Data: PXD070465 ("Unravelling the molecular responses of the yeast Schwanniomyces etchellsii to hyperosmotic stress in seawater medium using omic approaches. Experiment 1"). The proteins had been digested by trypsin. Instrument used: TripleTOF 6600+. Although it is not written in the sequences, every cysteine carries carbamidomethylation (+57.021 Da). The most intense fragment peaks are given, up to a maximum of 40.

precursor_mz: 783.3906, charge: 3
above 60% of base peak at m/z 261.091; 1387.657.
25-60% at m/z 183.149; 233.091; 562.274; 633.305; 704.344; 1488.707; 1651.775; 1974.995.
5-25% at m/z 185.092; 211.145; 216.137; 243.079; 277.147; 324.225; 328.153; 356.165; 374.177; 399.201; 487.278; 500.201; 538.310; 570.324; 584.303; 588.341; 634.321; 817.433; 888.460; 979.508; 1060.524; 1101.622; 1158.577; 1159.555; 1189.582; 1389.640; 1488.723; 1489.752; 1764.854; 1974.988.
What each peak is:
183.149,int LP-CO
211.145,int LP
233.091,a2+
243.079,b2-H2O+
261.091,b2+
328.153,int PTE
356.165,b3-H2O+
374.177,b3+
500.201,int PTEGD
562.274,y4+
584.303,b5+
588.341,int PIIYT
633.305,y5+
704.344,y6+
817.433,y7+
888.460,y8+
1060.524,y10+
1189.582,y11+
1387.657,y13+
1488.707,y14+
1651.775,y15+
1764.854,y16+
1974.995,y18+
Rank 1: EMLPIIYTPTEGDAIAAYSHR (confidence 99%)
Elemental formula: C105H162N26O33S
Calculated mass: 2347.1518 Da
Mass error: -0.8 ppm
Backbone bonds with an ion: 13 of 20
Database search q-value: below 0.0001
Observed mass: 2347.150 Da
Residues whose order the peaks leave open: E1-M2, P4-I5, P9-T10, G12-D13, Y18-R21